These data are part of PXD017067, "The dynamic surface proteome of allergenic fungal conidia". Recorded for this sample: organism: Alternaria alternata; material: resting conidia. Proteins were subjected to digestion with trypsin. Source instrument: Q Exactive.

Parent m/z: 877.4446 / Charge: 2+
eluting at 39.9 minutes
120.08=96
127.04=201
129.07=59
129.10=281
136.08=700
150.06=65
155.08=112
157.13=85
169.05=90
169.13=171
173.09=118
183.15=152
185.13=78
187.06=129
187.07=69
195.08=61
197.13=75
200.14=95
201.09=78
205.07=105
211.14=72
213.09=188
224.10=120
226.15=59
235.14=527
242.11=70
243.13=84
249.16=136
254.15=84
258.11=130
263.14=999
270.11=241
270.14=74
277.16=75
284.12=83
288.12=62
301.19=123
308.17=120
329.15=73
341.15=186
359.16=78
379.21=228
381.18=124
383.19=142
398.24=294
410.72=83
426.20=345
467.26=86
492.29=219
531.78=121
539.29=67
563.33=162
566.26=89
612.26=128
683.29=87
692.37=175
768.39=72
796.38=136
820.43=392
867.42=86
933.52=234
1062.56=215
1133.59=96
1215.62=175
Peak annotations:
150.06 → y1
263.14 → y2
308.17 → b3
379.21 → b4
492.29 → b5
563.33 → b6
692.37 → b7
820.43 → b8
410.72 → b8(2+)
933.52 → b9
467.26 → b9(2+)
1062.56 → b10
531.78 → b10(2+)
1133.59 → b11
258.11 → internal EAG
270.11 → internal GET-18
288.12 → internal GET
329.15 → internal AEQ
359.16 → internal AGET
Best candidate: VAHAIAEQIEAGETAIM (99%)
Mass error: +1.7 ppm | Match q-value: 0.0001 | Protein: Phospho-2-dehydro-3-deoxyheptonate aldolase (AA0117_g7698, A0A177DNZ4) | Position in protein: 295-311 | Order taken from the database: V1-H3, G12-A15